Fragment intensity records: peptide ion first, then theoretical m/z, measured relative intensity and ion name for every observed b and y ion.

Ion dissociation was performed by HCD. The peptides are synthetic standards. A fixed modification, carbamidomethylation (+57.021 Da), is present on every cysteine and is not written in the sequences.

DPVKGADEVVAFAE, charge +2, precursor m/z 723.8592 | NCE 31
148.060	41	y1
213.087	5	b2
219.098	61	y2
312.155	9	b3
366.166	24	y3
406.693	9	b8 2+
437.203	9	y4
440.250	6	b4
456.227	49	b9 2+
505.761	70	b10 2+
536.271	4	y5
541.280	34	b11 2+
568.309	6	b6
614.814	2	b12 2+
683.336	5	b7
812.378	27	b8
911.447	100	b9
1010.515	31	b10
1081.552	73	b11
1228.621	11	b12
1299.658	2	b13

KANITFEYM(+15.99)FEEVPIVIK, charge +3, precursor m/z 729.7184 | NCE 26
147.113	17	y1
260.197	23	y2
285.205	5	y5 2+
314.182	9	b3
359.265	15	y3
402.716	6	b7 2+
427.266	28	b4
484.248	20	b8 2+
528.314	17	b5
537.316	15	y9 2+
557.766	39	b9 2+
569.402	98	y5
610.833	19	y10 2+
631.300	12	b10 2+
668.471	42	y6
675.382	19	b6
695.821	14	b11 2+
760.342	13	b12 2+
797.513	83	y7
804.425	75	b7
880.944	4	y14 2+
926.556	71	y8
967.488	57	b8
1073.624	100	y9
1114.524	36	b9
1220.660	11	y10
1261.592	4	b10
1618.746	4	b13

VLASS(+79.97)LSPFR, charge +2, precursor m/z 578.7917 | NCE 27
175.119	12	y1
213.160	85	b2
284.197	24	b3
322.187	3	y2
371.229	4	b4
419.240	34	y3
437.197	4	y7 2+
472.716	18	y8 2+
506.272	39	y4
529.258	21	y9 2+
619.356	13	y5
786.355	15	y6
873.387	31	y7
944.424	100	y8
1057.508	8	y9

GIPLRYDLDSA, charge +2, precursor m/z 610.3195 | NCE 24
171.113	8	b2
177.087	11	y2
292.114	3	y3
525.267	100	y9 2+
565.796	3	b10 2+
815.441	2	b7
839.389	2	y7
928.525	3	b8
952.473	2	y8
1043.552	7	b9
1049.526	24	y9

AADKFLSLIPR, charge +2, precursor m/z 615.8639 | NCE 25
143.081	7	b2
175.119	5	y1
258.108	11	b3
272.172	54	y2
385.256	23	y3
386.203	32	b4
487.313	43	y8 2+
498.340	18	y4
533.272	43	b5
544.827	46	y9 2+
580.345	15	y10 2+
585.372	78	y5
646.356	40	b6
698.456	89	y6
733.388	8	b7
845.524	100	y7
959.556	21	b9
973.619	5	y8
1088.646	6	y9

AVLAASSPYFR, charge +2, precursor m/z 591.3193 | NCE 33
171.113	69	b2
175.119	11	y1
284.197	57	b3
322.187	3	y2
335.171	2	y5 2+
355.234	19	b4
426.271	4	b5
485.251	2	y3
582.303	39	y4
669.336	31	y5
756.367	73	y6
827.405	100	y7
898.442	92	y8
1011.526	36	y9

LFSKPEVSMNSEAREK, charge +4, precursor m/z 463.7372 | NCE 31
147.113	42	y1
252.150	4	y4 2+
261.160	5	b2
276.155	3	y2
360.188	5	y6 2+
417.209	6	y7 2+
459.554	12	y12 3+
482.729	3	y8 2+
502.252	9	y13 3+
503.294	24	y4
526.245	13	y9 2+
531.263	9	y14 3+
567.287	6	b10 2+
575.780	11	y10 2+
580.286	20	y15 3+
610.803	5	b11 2+
632.336	19	y5
640.301	8	y11 2+
688.827	100	y12 2+
719.368	23	y6
752.875	9	y13 2+
796.391	6	y14 2+
833.411	22	y7
964.452	6	y8
1051.484	15	y9
1150.552	5	y10
1279.595	2	y11

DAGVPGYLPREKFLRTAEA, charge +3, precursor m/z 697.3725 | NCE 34
187.071	14	b2
244.093	37	b3
343.161	3	b4
659.367	4	y11 2+
715.909	3	y12 2+
797.441	4	y13 2+
825.952	12	y14 2+
874.478	100	y15 2+
952.523	4	y17 2+

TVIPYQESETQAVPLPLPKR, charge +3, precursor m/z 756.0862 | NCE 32
175.119	5	y1
201.123	59	b2
305.705	6	y5 2+
314.207	9	b3
400.267	8	y3
410.774	8	y7 2+
610.404	28	y5
723.488	3	y6
820.540	100	y7
846.968	4	y15 2+
919.609	9	y8
928.499	2	y16 2+
977.026	38	y17 2+
990.646	7	y9
1033.568	7	y18 2+
1118.704	3	y10
1148.547	2	b10
1219.752	4	y11
1348.795	2	y12
1435.827	3	y13

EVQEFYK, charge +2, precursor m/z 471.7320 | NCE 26
147.113	45	y1
229.118	11	b2
310.176	69	y2
357.177	3	b3
357.676	19	y5 2+
407.211	5	y6 2+
457.245	60	y3
586.287	95	y4
714.346	100	y5
813.414	5	y6